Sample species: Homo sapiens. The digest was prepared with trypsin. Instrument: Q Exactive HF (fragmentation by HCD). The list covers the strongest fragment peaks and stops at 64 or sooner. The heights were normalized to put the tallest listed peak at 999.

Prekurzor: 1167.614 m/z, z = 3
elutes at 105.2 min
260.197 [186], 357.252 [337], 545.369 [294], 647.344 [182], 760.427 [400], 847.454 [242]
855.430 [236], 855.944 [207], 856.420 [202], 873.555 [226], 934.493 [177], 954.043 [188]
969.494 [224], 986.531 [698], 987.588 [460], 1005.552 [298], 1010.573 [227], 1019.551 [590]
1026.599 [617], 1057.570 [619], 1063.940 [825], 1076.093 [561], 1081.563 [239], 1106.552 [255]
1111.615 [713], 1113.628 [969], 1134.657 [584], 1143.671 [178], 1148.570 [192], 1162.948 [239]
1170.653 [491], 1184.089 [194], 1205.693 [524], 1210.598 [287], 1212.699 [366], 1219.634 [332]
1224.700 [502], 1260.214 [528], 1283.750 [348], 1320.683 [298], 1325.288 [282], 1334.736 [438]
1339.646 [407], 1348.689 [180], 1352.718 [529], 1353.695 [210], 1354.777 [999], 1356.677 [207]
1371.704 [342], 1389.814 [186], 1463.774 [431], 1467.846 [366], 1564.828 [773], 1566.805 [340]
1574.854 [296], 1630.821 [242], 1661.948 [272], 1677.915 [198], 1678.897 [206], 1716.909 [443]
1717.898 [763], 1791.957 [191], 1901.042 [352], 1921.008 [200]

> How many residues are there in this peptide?
30 residues long.

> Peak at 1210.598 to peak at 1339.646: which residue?
The gap is 129.048, which matches glutamate (E), residue mass 129.043.

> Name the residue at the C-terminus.
K = lysine.

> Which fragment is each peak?
y2 +IK at 260.197; y5 +TAL at 545.369; y9 at 987.588; y10 +F at 1134.657; y11 +A at 1205.693; y12 +E at 1334.736; y13 +E at 1463.774; y14 +T at 1564.828; y15 +L at 1677.915; y16 +N at 1791.957; y17 +E at 1921.008; b5 at 647.344; b6 +L at 760.427; b7 +S at 847.454; b8 +S at 934.493; b9 +F at 1081.563; b10 +E at 1210.598; b11 +E at 1339.646; b19^2 at 1148.570; b20^2 +A at 1184.089

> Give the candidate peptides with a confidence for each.
KIEEFLSSFEEKIENLTEEAFNTQVTALIK (99%)

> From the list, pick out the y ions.
y2, y5, y9, y10, y11, y12, y13, y14, y15, y16 and y17.

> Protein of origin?
Nardilysin (NRDC, O43847), residues 994 to 1023.